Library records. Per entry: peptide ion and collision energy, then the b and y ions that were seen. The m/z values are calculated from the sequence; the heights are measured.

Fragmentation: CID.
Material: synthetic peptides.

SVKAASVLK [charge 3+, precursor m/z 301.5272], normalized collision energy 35
147.113 2 y1
180.136 4 y3^2+
187.108 12 b2
223.652 100 y4^2+
229.142 6 b5^2+
260.197 19 y2
272.658 6 b6^2+
358.737 44 y7^2+
359.265 22 y3
386.240 1 b4
408.271 5 y8^2+
446.297 8 y4
457.277 6 b5
544.309 4 b6

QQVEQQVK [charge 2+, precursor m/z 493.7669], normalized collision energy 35
147.113 2 y1
246.181 2 y2
257.124 1 b2
356.193 2 b3
365.708 4 y6^2+
374.240 6 y3
429.738 2 y7^2+
485.235 100 b4
502.298 7 y4
613.294 2 b5
631.341 12 y5
730.409 8 y6

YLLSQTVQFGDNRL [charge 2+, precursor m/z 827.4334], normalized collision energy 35
277.155 13 b2
288.203 3 y2
390.239 7 b3
402.246 33 y3
477.271 7 b4
517.273 17 y4
525.272 30 y9^2+
574.294 67 y5
589.302 10 y10^2+
605.329 17 b5
632.818 13 y11^2+
689.360 57 y12^2+
706.377 17 b6
721.363 100 y6
745.902 7 y13^2+
761.886 70 b13^2+
805.445 63 b7
849.421 97 y7
933.504 30 b8
948.490 43 y8
1049.537 50 y9
1080.572 20 b9
1137.594 13 b10
1177.596 20 y10
1252.621 17 b11
1264.628 40 y11
1366.664 3 b12
1377.712 13 y12

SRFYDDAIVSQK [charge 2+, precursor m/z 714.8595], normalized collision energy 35
244.140 5 b2
275.171 6 y2
362.203 63 y3
391.209 2 b3
428.185 6 b7^2+
461.272 36 y4
484.727 8 b8^2+
534.261 5 b9^2+
554.272 6 b4
574.356 8 y5
577.777 5 b10^2+
645.393 72 y6
669.299 100 b5
671.344 10 y11^2+
760.420 72 y7
784.326 78 b6
855.363 33 b7
875.447 9 y8
968.447 90 b8
1038.510 4 y9
1067.516 95 b9
1154.548 25 b10
1185.579 11 y10
1282.606 26 b11

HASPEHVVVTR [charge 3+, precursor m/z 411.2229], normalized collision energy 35
175.119 7 y1
209.103 13 b2
237.655 1 y4^2+
261.619 2 b5^2+
276.167 5 y2
287.190 2 y5^2+
296.135 4 b3
330.148 100 b6^2+
355.719 18 y6^2+
375.235 22 y3
379.683 46 b7^2+
393.188 14 b4
420.240 2 y7^2+
429.217 10 b8^2+
468.767 10 y8^2+
474.303 73 y4
478.751 2 b9^2+
512.283 20 y9^2+
522.231 25 b5
529.275 5 b10^2+
547.801 10 y10^2+
573.372 35 y5
659.290 12 b6
710.431 2 y6

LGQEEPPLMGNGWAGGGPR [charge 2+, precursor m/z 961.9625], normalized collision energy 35
299.171 2 b3
329.193 1 y3
386.215 1 y4
428.214 3 b4
443.236 8 y5
514.273 8 y6
557.257 18 b5
635.311 2 y13^2+
654.309 3 b6
683.838 100 y14^2+
700.353 3 y7
751.362 1 b7
757.374 9 y8
812.880 3 y16^2+
864.446 10 b8
871.417 5 y9
876.910 3 y17^2+
905.420 2 y18^2+
928.438 34 y10
995.487 21 b9
1052.508 3 b10
1059.479 18 y11
1166.551 4 b11
1172.563 4 y12
1223.573 1 b12
1269.616 8 y13
1366.668 99 y14
1409.652 4 b13
1480.689 4 b14
1495.711 6 y15

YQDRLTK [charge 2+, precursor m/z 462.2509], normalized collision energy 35
147.113 25 y1
248.160 15 y2
259.176 2 y4^2+
282.132 4 b4^2+
292.129 32 b2
316.690 3 y5^2+
338.674 2 b5^2+
361.245 14 y3
380.719 27 y6^2+
389.198 17 b6^2+
407.156 40 b3
517.346 72 y4
563.257 17 b4
632.373 100 y5
676.341 29 b5
760.431 22 y6
777.389 77 b6

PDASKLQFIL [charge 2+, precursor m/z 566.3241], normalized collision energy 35
213.087 10 b2
245.186 7 y2
284.124 8 b3
371.156 11 b4
392.254 3 y3
444.235 27 b8^2+
499.251 8 b5
500.777 100 b9^2+
517.798 2 y9^2+
520.313 5 y4
612.335 11 b6
633.397 2 y5
740.394 20 b7
761.492 3 y6
848.524 7 y7
887.462 22 b8
919.561 15 y8
1000.546 7 b9
1034.588 5 y9

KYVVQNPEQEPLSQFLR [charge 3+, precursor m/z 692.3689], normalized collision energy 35
288.203 4 y2
366.706 1 b6^2+
382.227 1 y6^2+
391.234 9 b3
415.232 1 b7^2+
430.753 88 y7^2+
435.271 10 y3
479.753 12 b8^2+
490.302 17 b4
495.274 7 y8^2+
543.783 11 b9^2+
559.304 11 y9^2+
563.330 11 y4
608.304 49 b10^2+
618.361 17 b5
650.362 29 y5
656.830 9 b11^2+
672.351 15 y11^2+
713.372 10 b12^2+
729.373 23 y12^2+
732.404 22 b6
756.888 9 b13^2+
763.446 8 y6
793.402 14 y13^2+
820.918 4 b14^2+
829.457 5 b7
842.936 7 y14^2+
860.499 100 y7
892.471 2 y15^2+
894.452 12 b15^2+
950.994 20 b16^2+
958.499 19 b8
974.002 2 y16^2+
989.541 23 y8
1086.558 8 b9
1117.600 17 y9
1215.600 30 b10